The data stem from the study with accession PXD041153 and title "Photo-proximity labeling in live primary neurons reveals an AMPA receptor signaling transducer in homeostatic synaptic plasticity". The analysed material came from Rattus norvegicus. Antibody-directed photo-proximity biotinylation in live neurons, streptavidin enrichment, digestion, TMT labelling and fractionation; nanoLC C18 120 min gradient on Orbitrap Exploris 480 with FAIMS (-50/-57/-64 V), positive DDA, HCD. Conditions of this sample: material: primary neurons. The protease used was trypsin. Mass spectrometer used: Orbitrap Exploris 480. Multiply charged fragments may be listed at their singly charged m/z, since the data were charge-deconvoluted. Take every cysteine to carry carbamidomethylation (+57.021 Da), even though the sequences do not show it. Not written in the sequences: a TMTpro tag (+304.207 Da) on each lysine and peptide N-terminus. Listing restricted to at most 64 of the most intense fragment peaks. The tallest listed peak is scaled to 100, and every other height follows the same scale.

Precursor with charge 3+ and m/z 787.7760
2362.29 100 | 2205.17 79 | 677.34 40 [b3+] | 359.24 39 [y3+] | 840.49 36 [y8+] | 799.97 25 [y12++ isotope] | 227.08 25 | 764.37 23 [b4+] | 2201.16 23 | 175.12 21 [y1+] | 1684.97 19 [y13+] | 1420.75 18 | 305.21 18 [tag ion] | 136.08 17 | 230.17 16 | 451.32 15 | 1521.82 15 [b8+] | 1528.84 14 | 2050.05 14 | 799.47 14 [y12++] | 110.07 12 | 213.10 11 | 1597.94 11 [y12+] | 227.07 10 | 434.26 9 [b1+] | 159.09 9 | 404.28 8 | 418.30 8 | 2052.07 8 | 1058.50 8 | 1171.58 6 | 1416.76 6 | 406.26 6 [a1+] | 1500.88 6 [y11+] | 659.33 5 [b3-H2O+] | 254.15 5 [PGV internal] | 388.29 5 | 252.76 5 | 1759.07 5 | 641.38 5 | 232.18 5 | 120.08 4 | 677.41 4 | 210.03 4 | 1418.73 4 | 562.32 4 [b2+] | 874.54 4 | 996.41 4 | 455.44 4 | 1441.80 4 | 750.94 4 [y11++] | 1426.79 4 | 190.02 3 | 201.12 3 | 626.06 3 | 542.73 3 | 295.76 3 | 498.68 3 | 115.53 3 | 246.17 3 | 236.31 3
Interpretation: EQDSPPMKPGVLDAIR
Probability correct: 0.99
Close rivals: nothing close
Modified residues: only the fixed ones
Elemental formula: C91[13C]14H175N23[15N]4O31S
Error: +1.8 ppm
Share of listed intensity explained: 38%
Source protein: Reticulon-1 (Rtn1, Q64548)
Location: 482-497
Species: Rattus norvegicus
Order taken from the database: P6-K8, P9-D13, A14-I15